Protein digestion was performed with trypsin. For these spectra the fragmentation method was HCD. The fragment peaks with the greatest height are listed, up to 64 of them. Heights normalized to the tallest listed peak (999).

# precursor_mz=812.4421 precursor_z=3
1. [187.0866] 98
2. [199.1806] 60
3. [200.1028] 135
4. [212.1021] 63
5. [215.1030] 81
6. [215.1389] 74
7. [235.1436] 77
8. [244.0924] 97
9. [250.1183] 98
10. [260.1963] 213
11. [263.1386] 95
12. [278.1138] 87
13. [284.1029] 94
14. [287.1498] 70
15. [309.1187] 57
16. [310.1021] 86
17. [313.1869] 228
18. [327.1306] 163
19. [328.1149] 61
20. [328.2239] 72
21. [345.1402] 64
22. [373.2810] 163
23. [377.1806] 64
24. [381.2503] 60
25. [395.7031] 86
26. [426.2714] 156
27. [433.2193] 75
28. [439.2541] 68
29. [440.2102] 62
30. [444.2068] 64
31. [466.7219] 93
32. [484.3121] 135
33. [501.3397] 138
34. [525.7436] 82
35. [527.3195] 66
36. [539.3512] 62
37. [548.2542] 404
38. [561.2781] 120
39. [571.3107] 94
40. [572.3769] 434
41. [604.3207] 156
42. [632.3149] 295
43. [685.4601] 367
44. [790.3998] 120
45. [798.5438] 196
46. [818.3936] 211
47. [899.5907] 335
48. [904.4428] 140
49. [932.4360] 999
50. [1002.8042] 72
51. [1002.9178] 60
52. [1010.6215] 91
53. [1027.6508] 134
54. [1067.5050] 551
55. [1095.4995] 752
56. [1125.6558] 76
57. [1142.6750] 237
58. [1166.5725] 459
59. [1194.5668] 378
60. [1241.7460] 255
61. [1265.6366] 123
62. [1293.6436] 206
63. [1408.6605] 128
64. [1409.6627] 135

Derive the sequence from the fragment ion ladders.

The 3+ precursor at m/z 812.4421 corresponds to a neutral mass of 2434.304 Da.

For the y series, read from the C-terminus and start from water plus a proton (19.018):
y2 260.1963: +241.1785 = a gap (could be K + L/I, in either order)
y3 373.2810: +113.0847 = L/I
y4 501.3397: +128.0587 = Q
y5 572.3769: +71.0372 = A
y6 685.4601: +113.0832 = L/I
y7 798.5438: +113.0837 = L/I
y8 899.5907: +101.0469 = T
y9 1027.6508: +128.0601 = Q
y10 1142.6750: +115.0242 = D
y11 1241.7460: +99.0710 = V
Difference between MH+ and the last y ion: 1193.57 = a gap (residues unknown)

b series from the N-terminal end, starting value H+ (1.007):
b 433.2193: +432.2120 = a gap (residues unknown)
b 561.2781: +128.0588 = Q
b 632.3149: +71.0368 = A
b 818.3936: +186.0787 = W
b 932.4360: +114.0424 = N
b 1095.4995: +163.0635 = Y
b 1194.5668: +99.0673 = V
b 1293.6436: +99.0768 = V
b 1408.6605: +115.0169 = D

Putting the steps together: [432.2120 Da]QAWNYVVDQTLLAQL[241.1785 Da]. This is not a full sequence. Each L may be isoleucine.

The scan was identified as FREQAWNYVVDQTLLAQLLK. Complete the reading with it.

FRE weighs 432.212, for the gap of 432.2120.
LK weighs 241.179, for the gap of 241.1785.
Calculated mass 2434.301 Da; observed 2434.304 Da.

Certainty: confident, 99%
Peak labels:
- int(QA), 200.10
- int(VD), 215.10
- int(TL), 215.14
- int(YV-28), 235.14
- int(DQ), 244.09
- int(NY-28), 250.12
- y_2, 260.20
- int(YV), 263.14
- int(NY), 278.11
- b_2-17, 287.15
- int(LAQ), 313.19
- int(DQT-18), 327.13
- int(TLL), 328.22
- int(DQT), 345.14
- y_3, 373.28
- int(NYV), 377.18
- int(LLAQ), 426.27
- b_3, 433.22
- int(VDQT), 444.21
- b_7(2+), 466.72
- y_4-17, 484.31
- y_4, 501.34
- b_8(2+), 548.25
- b_4, 561.28
- y_5, 572.38
- a_5, 604.32
- b_5, 632.31
- y_6, 685.46
- a_6, 790.40
- y_7, 798.54
- b_6, 818.39
- y_8, 899.59
- a_7, 904.44
- b_7, 932.44
- y_9-17, 1010.62
- y_9, 1027.65
- a_8, 1067.51
- b_8, 1095.50
- y_10-17, 1125.66
- y_10, 1142.68
- a_9, 1166.57
- b_9, 1194.57
- y_11, 1241.75
- a_10, 1265.64
- b_10, 1293.64
- b_11, 1408.66
- b_11 13C, 1409.66